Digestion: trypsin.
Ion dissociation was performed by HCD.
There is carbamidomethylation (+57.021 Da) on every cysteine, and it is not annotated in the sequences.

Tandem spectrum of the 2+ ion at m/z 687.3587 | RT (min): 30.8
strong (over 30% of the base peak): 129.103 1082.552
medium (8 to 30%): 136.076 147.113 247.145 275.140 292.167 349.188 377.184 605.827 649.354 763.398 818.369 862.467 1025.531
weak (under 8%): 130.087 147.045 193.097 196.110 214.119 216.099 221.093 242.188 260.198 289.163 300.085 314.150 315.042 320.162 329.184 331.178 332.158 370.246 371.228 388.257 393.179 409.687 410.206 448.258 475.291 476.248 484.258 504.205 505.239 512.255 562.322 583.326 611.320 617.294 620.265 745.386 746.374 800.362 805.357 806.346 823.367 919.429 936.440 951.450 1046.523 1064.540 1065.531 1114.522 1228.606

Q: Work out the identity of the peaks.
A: 147.113 y1; 260.198 y2; 388.257 y3; 475.291 y4; 562.322 y5; 649.354 y6; 763.398 y7; 862.467 y8; 1025.531 y9; 1082.552 y10; 605.827 y11++; 292.167 b2; 349.188 b3; 512.255 b4; 611.320 b5; 1114.522 b10; 129.103 y1-H2O; 130.087 y1-NH3; 242.188 y2-H2O; 370.246 y3-H2O; 371.228 y3-NH3; 745.386 y7-H2O; 746.374 y7-NH3; 1064.540 y10-H2O; 1065.531 y10-NH3; 275.140 b2-NH3; 331.178 b3-H2O; 332.158 b3-NH3; 484.258 a4; 583.326 a5; 193.097 internal GY-CO; 214.119 internal VN; 216.099 internal SQ; 221.093 internal GY; 320.162 internal GYV; 329.184 internal SQI; 377.184 internal YVN; 448.258 internal KGYV; 136.076 imm. Y

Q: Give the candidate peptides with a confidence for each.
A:
1. YKGYVNSSSQIK 0.99

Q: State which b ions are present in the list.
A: b2, b3, b4, b5 and b10.